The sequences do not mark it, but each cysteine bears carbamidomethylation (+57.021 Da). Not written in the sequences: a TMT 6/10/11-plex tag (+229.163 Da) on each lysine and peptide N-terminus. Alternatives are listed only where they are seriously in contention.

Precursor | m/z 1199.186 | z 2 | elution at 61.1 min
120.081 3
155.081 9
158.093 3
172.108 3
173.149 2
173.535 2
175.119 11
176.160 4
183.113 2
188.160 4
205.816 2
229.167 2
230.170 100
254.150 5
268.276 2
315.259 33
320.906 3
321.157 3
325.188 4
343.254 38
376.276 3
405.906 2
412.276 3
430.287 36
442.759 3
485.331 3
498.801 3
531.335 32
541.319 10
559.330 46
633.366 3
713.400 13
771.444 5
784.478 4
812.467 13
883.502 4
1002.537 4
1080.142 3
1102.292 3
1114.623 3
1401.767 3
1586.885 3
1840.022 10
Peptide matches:
  ISEPGVALTSVLTELQQNLR, 0.99
Modified residues: only the fixed ones
Calculated monoisotopic mass: 2396.3478 Da
Intensity explained: 84%
Bonds covered: 10 of 19
From protein: AP-4 complex subunit epsilon-1 (Ap4e1, Q80V94)
Residues whose order the peaks leave open: P4-G5, T9-V11, L12-E14, L15-L19
Labelled peaks:
PG internal	155.081
y(1)-NH3	158.093
y(1)	175.119
whole tag	230.170
PGV internal	254.150
a(1)	315.259
PGVA internal	325.188
b(1)	343.254
b(2)-H2O	412.276
b(2)	430.287
a(3)	531.335
b(3)-H2O	541.319
b(3)	559.330
b(5)	713.400
y(6)	771.444
a(6)	784.478
b(6)	812.467
b(7)	883.502
y(9)	1114.623
y(12)	1401.767

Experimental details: Species sampled: Mus musculus. Recorded for this sample: strain: C57BL/6 background; material: tibialis anterior muscle; health: mixed: healthy and Duchenne muscular dystrophy models; time: 80 weeks of age; multiplexed genotypes: wild type, mdx, mdx52 (3 mice each); fraction: IEF fraction 49. The digesting enzyme was trypsin. Acquisition: HCD on Q Exactive.